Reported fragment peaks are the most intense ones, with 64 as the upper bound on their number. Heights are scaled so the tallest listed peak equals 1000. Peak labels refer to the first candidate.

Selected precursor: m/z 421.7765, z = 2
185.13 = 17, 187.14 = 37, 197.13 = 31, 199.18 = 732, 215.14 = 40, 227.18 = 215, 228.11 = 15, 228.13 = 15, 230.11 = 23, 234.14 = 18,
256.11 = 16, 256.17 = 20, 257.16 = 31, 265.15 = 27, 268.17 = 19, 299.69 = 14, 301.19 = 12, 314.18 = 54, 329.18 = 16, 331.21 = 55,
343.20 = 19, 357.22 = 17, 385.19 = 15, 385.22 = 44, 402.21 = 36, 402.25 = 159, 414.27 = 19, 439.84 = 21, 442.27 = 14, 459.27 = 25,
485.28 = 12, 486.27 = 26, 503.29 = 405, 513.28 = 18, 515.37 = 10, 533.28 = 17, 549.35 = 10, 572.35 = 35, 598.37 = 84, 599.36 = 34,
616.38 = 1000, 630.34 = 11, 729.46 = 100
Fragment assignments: y_3 +GVR (331.21), y_4 +A (402.25), y_5 +T (503.29), y_6 +L (616.38), y_7 +I (729.46), b_2 +LI (227.18), y_2-NH3 (257.16), y_3-NH3 (314.18), y_4-NH3 (385.22), y_5-H2O (485.28), y_5-NH3 (486.27), y_6-H2O (598.37), y_6-NH3 (599.36), y_6-H2O 2+ (299.69), a_2 (199.18), int. LT-CO (187.14), int. LT-H2O (197.13), int. LT (215.14), int. AGV (228.13), int. TAG (230.11), int. TAGV (329.18), int. LTAG (343.20)
Interpretation: LILTAGVR - 99%
Elemental formula: C38H71N11O10
Error: -0.1 ppm
Intensity explained: 89%
Bond coverage: 5 of 7
Protein's organism: Chlorobaculum tepidum
Neutral mass: 841.538 Da
Order taken from the database: G6-R8

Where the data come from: The sample was taken from Chlorobaculum tepidum TLS. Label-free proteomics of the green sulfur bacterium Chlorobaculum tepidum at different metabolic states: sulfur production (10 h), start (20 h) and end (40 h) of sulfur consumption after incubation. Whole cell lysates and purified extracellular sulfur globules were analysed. Cleavage enzyme: trypsin. Frag. method: HCD.